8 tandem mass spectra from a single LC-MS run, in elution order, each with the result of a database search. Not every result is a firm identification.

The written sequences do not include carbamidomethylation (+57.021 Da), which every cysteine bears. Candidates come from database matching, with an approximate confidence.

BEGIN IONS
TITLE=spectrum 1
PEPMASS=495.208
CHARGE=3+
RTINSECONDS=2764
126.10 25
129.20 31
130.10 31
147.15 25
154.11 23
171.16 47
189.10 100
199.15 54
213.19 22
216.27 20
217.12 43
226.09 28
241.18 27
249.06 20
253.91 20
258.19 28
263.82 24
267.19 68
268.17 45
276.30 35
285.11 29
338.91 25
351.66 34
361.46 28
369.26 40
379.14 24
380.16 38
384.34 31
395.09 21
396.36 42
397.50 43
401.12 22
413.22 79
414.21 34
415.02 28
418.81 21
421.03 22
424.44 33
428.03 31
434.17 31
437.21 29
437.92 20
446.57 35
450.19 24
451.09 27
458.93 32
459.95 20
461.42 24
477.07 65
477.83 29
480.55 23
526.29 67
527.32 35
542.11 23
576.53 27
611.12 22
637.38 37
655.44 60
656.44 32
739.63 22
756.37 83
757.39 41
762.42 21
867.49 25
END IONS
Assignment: SEST(+79.97)NETEIHEK - 45% or SES(+79.97)TNETEIHEK - 40% or SESTNET(+79.97)EIHEK - 10% or S(+79.97)ESTNETEIHEK - 5%
Protein: Magnesium transporter ALR1 (ALR1, Q08269)
Taxon: Saccharomyces cerevisiae
Peak assignments (first sequence): y1 +K at 147.15 | y2 +E at 276.30 | y3 +H at 413.22 | y4 +I at 526.29 | y4^2 at 263.82 | y5 +E at 655.44 | y6 +T at 756.37 | b2 +SE at 217.12 | y2-H2O at 258.19 | y7-H2O at 867.49 | a2 at 189.10 | y5 13C at 656.44 | y6 13C at 757.39

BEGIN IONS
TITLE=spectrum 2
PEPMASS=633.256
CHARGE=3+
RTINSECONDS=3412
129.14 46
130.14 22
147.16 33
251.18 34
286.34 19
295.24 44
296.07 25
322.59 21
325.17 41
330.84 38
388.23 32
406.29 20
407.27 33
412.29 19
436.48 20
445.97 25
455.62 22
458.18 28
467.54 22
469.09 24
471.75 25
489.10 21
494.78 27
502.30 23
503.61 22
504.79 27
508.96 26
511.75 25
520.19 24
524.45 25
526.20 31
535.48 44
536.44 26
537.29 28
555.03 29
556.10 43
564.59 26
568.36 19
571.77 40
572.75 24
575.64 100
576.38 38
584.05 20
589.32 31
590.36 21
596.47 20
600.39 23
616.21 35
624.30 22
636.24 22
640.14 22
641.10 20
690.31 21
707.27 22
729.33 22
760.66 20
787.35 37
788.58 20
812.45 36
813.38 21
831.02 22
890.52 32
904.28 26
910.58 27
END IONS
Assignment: LHHNSVSDPVKS(+79.97)EDS(+79.97)S - 75% or LHHNSVSDPVKSEDS(+79.97)S(+79.97) - 20%
Protein: Negative cofactor 2 complex subunit beta (NCB2, Q92317)
Taxon: Saccharomyces cerevisiae
Peak assignments (first sequence): y6 at 812.45 | y8^2 +PV at 504.79 | b2 +LH at 251.18 | b4 +HN at 502.30 | b5 +S at 589.32 | b5^2 at 295.24 | b8 +VSD at 890.52 | b8^2 at 445.97 | b3 or y3 at 388.23

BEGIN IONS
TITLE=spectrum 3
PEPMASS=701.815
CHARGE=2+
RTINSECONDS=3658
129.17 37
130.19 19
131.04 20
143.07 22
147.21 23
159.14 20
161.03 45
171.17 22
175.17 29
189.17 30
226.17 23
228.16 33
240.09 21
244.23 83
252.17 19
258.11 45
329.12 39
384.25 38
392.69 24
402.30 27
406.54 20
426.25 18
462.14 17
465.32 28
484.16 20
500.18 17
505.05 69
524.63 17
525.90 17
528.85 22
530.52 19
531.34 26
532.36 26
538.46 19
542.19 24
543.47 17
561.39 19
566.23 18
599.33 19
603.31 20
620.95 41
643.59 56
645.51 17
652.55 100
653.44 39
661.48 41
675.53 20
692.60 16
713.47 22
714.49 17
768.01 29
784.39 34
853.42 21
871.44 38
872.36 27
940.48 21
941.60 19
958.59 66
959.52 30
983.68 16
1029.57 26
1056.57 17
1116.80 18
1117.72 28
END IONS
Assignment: TSSASSAS(+79.97)LEGTPK - 80% or TSSASSASLEGT(+79.97)PK - 10%
Protein: Phosphatidylinositol 4-kinase PIK1 (PIK1, P39104)
Taxon: Saccharomyces cerevisiae
Peak assignments (first sequence): y1 +K at 147.21 | y2 +P at 244.23 | y4 +GT at 402.30 | y5 +E at 531.34 | y10 at 1056.57 | y10^2 at 528.85 | b2 +TS at 189.17 | y1-H2O at 129.17 | y2-H2O at 226.17 | y7-H3PO4 at 713.47 | y8-H3PO4 at 784.39 | y9-H3PO4 at 871.44 | y10-H3PO4 at 958.59 | y11-H3PO4 at 1029.57 | y12-H3PO4 at 1116.80 | b2-H2O at 171.17 | b3-H2O at 258.11 | b4-H2O at 329.12 | b8-H3PO4 at 661.48 | a2 at 161.03 | precursor-H3PO4^2 at 652.55 | y10-H3PO4 13C at 959.52

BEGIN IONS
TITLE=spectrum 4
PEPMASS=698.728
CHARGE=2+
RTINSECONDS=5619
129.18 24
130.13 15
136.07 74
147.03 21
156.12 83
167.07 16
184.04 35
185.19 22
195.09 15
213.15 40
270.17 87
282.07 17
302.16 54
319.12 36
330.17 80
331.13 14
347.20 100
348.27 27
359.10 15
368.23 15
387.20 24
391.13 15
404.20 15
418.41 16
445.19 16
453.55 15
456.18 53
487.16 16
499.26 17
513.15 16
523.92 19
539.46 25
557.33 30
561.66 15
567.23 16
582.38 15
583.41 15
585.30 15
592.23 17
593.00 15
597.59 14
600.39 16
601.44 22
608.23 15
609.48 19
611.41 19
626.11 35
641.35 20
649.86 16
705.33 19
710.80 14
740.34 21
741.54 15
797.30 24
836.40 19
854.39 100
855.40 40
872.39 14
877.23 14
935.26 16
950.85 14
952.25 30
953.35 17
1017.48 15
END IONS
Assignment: S(+79.97)NYGGNS(+79.97)TWGGH - 80% or S(+79.97)NYGGNST(+79.97)WGGH - 20%
Protein: Transcription elongation factor SPT5 (SPT5, P27692)
Taxon: Saccharomyces cerevisiae
Peak assignments (first sequence): y1 +H at 156.12 | y2 +G at 213.15 | y3 +G at 270.17 | y4 +W at 456.18 | y5 +T at 557.33 | y9 at 952.25 | b2 +S(+79.97)N at 282.07 | b3 +Y at 445.19 | y2-H2O at 195.09 | y7-H3PO4 at 740.34 | y8-H3PO4 at 797.30 | y9-H3PO4 at 854.39 | y10-H3PO4 at 1017.48 | b2-H3PO4 at 184.04 | b3-H3PO4 at 347.20 | b4-H3PO4 at 404.20 | precursor-H3PO4^2 at 649.86 | imm Y at 136.07 | y9-H3PO4 13C at 855.40 | y9 13C at 953.35

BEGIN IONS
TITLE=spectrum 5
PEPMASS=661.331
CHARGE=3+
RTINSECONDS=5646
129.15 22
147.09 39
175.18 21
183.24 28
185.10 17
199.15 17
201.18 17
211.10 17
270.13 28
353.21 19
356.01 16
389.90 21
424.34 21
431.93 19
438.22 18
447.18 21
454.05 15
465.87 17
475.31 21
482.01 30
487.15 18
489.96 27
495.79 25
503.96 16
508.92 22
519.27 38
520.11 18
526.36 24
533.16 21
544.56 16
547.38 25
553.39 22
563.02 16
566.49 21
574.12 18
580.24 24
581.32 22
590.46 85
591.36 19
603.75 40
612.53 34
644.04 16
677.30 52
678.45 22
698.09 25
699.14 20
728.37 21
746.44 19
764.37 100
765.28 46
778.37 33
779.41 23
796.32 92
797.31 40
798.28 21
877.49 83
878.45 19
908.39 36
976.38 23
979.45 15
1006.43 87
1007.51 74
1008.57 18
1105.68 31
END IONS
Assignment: RLT(+79.97)ESEPLVLSSAEQSR - 85% or RLTES(+79.97)EPLVLSSAEQSR - 10%
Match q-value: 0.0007
Protein: Vacuolar cation-transporting ATPase YPK9 (YPK9, Q12697)
Taxon: Saccharomyces cerevisiae
Peak assignments (first sequence): y1 +R at 175.18 | y4 +EQS at 519.27 | y5 +A at 590.46 | y6 +S at 677.30 | y7 +S at 764.37 | y8 +L at 877.49 | y9 +V at 976.38 | b2 +RL at 270.13 | b4 +T(+79.97)E at 580.24 | b6 +SE at 796.32 | b7^2 +P at 447.18 | b8 +L at 1006.43 | b8^2 at 503.96 | b9 +V at 1105.68 | b9^2 at 553.39 | b3-H3PO4 at 353.21 | a1 at 129.15 | y5 13C at 591.36 | y6 13C at 678.45 | y7 13C at 765.28 | b6 13C at 797.31 | y8 13C at 878.45

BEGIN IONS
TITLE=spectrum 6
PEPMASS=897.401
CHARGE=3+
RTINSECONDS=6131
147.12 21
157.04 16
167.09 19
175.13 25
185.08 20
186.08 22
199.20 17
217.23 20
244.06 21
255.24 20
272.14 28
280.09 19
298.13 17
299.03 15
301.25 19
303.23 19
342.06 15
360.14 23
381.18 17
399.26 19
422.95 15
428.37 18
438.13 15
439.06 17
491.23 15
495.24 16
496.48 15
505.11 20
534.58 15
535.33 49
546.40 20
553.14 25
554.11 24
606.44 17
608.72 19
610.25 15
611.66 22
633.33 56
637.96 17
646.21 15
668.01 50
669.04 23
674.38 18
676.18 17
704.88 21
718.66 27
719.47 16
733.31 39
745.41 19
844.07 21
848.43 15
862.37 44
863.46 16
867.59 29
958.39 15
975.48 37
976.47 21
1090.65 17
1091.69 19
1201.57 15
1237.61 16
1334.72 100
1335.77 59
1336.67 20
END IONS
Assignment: ANSSTSSENPS(+79.97)LTPFDIESNNDRK - 25% or ANSSTSSENPSLT(+79.97)PFDIESNNDRK - 15% or ANSSTSS(+79.97)ENPSLTPFDIESNNDRK - 15% or ANSSTS(+79.97)SENPSLTPFDIESNNDRK - 10%
Peak assignments (first sequence): y1 +K at 147.12 | y2 +R at 303.23 | y5 +NND at 646.21 | y6 +S at 733.31 | y7 +E at 862.37 | y8 +I at 975.48 | y9 +D at 1090.65 | y10 +F at 1237.61 | y11 +P at 1334.72 | y11^2 at 668.01 | b2 +AN at 186.08 | b4 +SS at 360.14 | b4-H2O at 342.06 | b10-NH3 or y8-NH3 at 958.39 | y7 13C at 863.46 | y8 13C at 976.47 | y11 13C at 1335.77

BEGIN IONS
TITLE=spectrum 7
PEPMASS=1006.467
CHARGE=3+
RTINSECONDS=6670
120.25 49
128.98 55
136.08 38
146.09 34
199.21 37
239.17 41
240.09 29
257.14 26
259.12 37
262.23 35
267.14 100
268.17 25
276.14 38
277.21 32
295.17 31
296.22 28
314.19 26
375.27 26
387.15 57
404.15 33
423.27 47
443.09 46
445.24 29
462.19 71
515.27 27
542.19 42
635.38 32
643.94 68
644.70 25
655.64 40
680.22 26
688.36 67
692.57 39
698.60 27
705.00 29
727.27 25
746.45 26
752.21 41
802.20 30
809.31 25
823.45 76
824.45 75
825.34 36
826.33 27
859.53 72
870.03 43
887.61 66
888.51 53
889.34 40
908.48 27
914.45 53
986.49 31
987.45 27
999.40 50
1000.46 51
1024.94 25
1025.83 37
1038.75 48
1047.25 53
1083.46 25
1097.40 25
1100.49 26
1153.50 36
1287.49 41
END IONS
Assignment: FFQQFEPSEEPTS(+79.97)PTRQVNPESLDK - 80% or FFQQFEPSEEPT(+79.97)SPTRQVNPESLDK - 15%
Protein: Factor interacting with REF2 (FIR1, P40020)
Taxon: Saccharomyces cerevisiae
Peak assignments (first sequence): y2 +DK at 262.23 | y3 +L at 375.27 | y4 +S at 462.19 | y6 +PE at 688.36 | y7 +N at 802.20 | y9^2 +QV at 515.27 | y12^2 +PTR at 692.57 | y21^3 at 823.45 | b2 +FF at 295.17 | b3 +Q at 423.27 | y4-NH3 at 445.24 | y13-H3PO4^2 at 727.27 | b5-H2O at 680.22 | a2 at 267.14 | b6-H2O or b13-H2O^2 at 809.31 | y19-H3PO4^2 or y18^2 at 1047.25 | precursor-H2O^3 at 1000.46 | imm F at 120.25

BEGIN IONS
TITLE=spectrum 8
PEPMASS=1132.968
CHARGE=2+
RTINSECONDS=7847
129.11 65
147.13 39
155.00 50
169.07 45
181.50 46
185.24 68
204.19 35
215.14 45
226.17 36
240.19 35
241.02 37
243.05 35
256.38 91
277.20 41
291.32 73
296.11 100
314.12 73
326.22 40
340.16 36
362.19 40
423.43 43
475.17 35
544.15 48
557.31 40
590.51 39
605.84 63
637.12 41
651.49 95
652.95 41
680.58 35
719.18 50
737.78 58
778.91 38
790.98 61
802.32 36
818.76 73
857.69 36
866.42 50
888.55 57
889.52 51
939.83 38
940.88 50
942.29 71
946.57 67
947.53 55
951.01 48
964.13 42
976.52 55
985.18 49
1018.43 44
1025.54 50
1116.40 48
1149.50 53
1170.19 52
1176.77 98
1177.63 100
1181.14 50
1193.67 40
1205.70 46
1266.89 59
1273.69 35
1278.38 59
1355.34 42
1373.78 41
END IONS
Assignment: EIAAFPM(+15.99)LEMS(+79.97)DDENNASGK - 95%
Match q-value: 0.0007
Protein: ATP-dependent RNA helicase DBP10 (DBP10, Q12389)
Taxon: Saccharomyces cerevisiae
Peak assignments: y1 +K at 147.13 | y2 +G at 204.19 | y3 +S at 291.32 | y4 +A at 362.19 | y6 +NN at 590.51 | y7 +E at 719.18 | y10 +S(+79.97)DD at 1116.40 | y16^2 at 940.88 | y17^2 +A at 976.52 | b2 +EI at 243.05 | b3 +A at 314.12 | y1-H2O at 129.11 | y12-H3PO4 at 1278.38 | b3-H2O at 296.11 | a2 at 215.14 | b9 or y10-H3PO4 at 1018.43 | b10 or y11-H3PO4 at 1149.50

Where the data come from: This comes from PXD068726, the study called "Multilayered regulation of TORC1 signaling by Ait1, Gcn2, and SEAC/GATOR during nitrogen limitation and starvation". The biological source of the sample is Saccharomyces cerevisiae. The peptides result from digestion with trypsin. Acquired on Orbitrap Fusion Lumos. Low-resolution MS/MS; allow 0.5 m/z on fragment masses.